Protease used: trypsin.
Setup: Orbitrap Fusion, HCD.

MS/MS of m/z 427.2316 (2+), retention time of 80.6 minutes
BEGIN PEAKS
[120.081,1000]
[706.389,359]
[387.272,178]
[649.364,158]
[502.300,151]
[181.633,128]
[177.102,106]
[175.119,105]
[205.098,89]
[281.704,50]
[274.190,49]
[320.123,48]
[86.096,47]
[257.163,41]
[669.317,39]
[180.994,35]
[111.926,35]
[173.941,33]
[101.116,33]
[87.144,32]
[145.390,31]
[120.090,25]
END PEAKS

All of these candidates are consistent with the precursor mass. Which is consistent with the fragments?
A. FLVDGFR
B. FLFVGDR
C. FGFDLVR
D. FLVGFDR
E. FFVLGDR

Selected: C, FGFDLVR.

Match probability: 0.99
Assignments: {"y1 +R": 175.119, "y2 +V": 274.190, "y3 +L": 387.272, "y4 +D": 502.300, "y5 +F": 649.364, "y6 +G": 706.389, "b2 +FG": 205.098, "y2-17": 257.163, "a2": 177.102, "internal-GFD": 320.123, "imm L/I": 86.096, "imm F": 120.081}